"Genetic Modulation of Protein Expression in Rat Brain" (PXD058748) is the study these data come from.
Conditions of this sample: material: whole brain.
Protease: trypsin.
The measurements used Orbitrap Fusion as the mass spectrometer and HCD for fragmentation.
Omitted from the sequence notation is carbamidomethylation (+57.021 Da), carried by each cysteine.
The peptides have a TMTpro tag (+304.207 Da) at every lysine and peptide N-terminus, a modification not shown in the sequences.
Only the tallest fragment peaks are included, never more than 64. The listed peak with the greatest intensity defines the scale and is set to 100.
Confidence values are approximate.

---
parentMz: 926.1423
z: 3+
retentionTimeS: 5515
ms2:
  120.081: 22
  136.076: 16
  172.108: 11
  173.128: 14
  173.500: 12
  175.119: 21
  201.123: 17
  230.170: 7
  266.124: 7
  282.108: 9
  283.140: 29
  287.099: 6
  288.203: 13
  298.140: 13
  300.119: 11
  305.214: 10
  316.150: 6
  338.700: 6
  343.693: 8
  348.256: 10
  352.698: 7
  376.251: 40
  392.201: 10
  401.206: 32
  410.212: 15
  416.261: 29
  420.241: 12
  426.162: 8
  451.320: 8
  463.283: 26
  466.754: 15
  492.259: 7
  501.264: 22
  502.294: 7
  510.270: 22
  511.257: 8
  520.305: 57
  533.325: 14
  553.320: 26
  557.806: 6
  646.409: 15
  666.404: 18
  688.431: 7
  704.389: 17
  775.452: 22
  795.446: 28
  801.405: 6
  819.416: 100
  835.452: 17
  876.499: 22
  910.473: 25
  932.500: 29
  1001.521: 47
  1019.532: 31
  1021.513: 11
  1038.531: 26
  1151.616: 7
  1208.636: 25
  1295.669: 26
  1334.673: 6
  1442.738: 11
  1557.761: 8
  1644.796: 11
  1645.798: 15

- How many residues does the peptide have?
  Peptide length = 23 residues.

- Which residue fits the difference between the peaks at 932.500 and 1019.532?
  A residue mass of 87.032, that of serine (S), matches the observed gap of 87.032.

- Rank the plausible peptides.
  ASGPSDLSISDFSGIQDELHQLR - 99%

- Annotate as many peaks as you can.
  120.08 is Imm-F, 173.13 is internal-LS-CO, 175.12 is y1, 201.12 is internal-LS, 266.12 is internal-HQ, 282.11 is internal-PSD-H2O, 288.20 is y2, 298.14 is internal-SDL-H2O, 300.12 is internal-PSD, 305.21 is tag ion, 316.15 is internal-SDL, 348.26 is a1, 376.25 is b1, 416.26 is y3, 463.28 is b2, 502.29 is b3-H2O, 511.26 is y8-NH3++, 520.31 is b3, 553.32 is y4, 666.40 is y5, 704.39 is b5, 795.45 is y6, 801.41 is b6-H2O, 819.42 is b6, 910.47 is y7, 932.50 is b7, 1001.52 is b8-H2O, 1019.53 is b8, 1021.51 is y8-NH3, 1038.53 is y8, 1151.62 is y9, 1208.64 is y10, 1295.67 is y11, 1334.67 is b11, 1442.74 is y12, 1557.76 is y13, 1644.80 is y14, 1645.80 is y14 isotope

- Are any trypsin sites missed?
  No missed cleavages.

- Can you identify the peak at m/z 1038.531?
  At m/z 1038.531: y8, corresponding to the last 8 residues (QDELHQLR), charge 1+.

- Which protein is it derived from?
  Coiled-coil domain containing 136 (Ccdc136, D4AAR7), residues 319 to 341.

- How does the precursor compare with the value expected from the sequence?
  Referenced to the computed m/z of 926.1406, the error is +1.8 ppm.